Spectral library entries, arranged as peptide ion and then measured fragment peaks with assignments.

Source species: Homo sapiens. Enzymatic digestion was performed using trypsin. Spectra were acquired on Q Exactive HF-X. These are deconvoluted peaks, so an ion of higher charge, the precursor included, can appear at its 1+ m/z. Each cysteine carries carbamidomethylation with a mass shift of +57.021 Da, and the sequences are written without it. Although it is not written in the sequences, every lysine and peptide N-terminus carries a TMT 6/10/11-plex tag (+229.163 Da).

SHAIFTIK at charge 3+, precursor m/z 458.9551
101.071 3
102.055 4
104.053 4
110.072 19 imm(H)
120.081 35 imm(F)
136.076 10
157.134 4
167.056 4
169.134 4
173.150 4
175.119 15
176.107 4
176.160 4
183.113 5
187.145 9
188.160 4
201.124 4
213.637 36
215.222 3
216.098 7
221.129 6 FT-CO internal
225.044 8
227.635 56 b2++
230.171 81 cleaved tag
239.096 7
248.182 6
249.124 3 FT internal
249.156 6
296.198 6
299.063 5
315.260 7
317.203 13 b1+
331.220 5
343.255 14
360.281 3
376.277 89 y1+
386.261 5
426.267 11 a2+
436.252 5 b2-H2O+
447.313 3
454.262 72 b2+
471.314 10
473.330 24
475.345 7
489.361 36 y2+
497.305 15 a3+
499.347 7
506.318 5
525.300 100 b3+
554.353 6
572.362 9
581.370 8
590.409 28 y3+
600.394 4
610.389 25 a4+
638.384 16 b4+
700.514 4
719.466 3 y4-H2O+
737.479 18 y4+
762.543 3
819.588 6
916.664 15
1004.602 4
1060.693 8
Probability correct: 99%

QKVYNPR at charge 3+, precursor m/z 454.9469
102.055 3
110.072 20
112.087 9 imm(R-NH3)
115.087 5
116.071 3
136.076 10 imm(Y)
140.082 6
155.126 6
156.124 7
158.093 8 y1-NH3+
158.130 4
158.136 4
173.150 6
175.119 26 y1+
176.160 4
186.154 6
188.160 5
212.140 4
214.950 6
230.171 81 cleaved tag
248.181 8
255.146 24 y2-NH3+
272.173 13 y2+
313.245 5
330.236 3 a1+
330.271 4
335.136 2
358.230 7 b1+
369.189 4 y3-NH3+
376.276 7
386.216 3 y3+
386.261 5
429.303 3
447.315 4
457.278 3
489.314 12 b4++
549.280 5 y4+
560.372 2
648.349 4 y5+
687.494 8 a2+
715.488 12 b2+
786.562 10 a3+
814.557 15 b3+
903.056 3
934.536 4
949.626 9
994.646 4
1005.606 4 y6+
1046.576 3
1046.643 7
1048.577 14
1050.575 2
1052.597 7
1054.591 12
1063.669 8 a5+
1091.664 23 b5+
1133.666 8
1187.677 4
1190.685 3
1205.703 100
1362.829 75 parent+
1955.207 9
1959.224 9
1962.227 4
Probability correct: 99%

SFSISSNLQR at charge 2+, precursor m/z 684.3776
101.071 8 imm(Q)
110.072 32
112.087 7 imm(R-NH3)
115.087 4
116.071 5
120.081 5 imm(F)
136.076 6
155.126 4
156.124 3
158.093 10 y1-NH3+
158.131 3
158.136 4
159.092 3
173.150 9
175.119 49 y1+
175.157 4
176.160 7
186.153 8
188.160 8
202.083 3
229.167 3
230.171 100 cleaved tag
242.151 3
248.181 15
253.094 3
268.141 4
269.125 5
286.152 10 y2-NH3+
289.208 9 a1+
303.178 4 y2+
315.260 4
317.203 16 b1+
338.183 9
343.255 5
374.224 4
376.276 8
386.260 7
430.242 6
436.277 4 a2+
464.272 6 b2+
521.330 4
551.304 16 b3+
636.394 5 a4+
664.388 13 b4+
704.370 6 y6+
751.419 8 b5+
781.358 3
817.453 3 y7+
820.443 4 b6-H2O+
838.454 6 b6+
904.486 8 y8+
924.503 4 a7+
934.483 3 b7-H2O+
952.497 17 b7+
1051.556 8 y9+
1065.580 9 b8+
1138.587 10
1195.607 5
1209.622 23
1212.631 47
1303.774 7
1349.736 9
1367.749 88 parent+
1894.034 6
Probability correct: 99%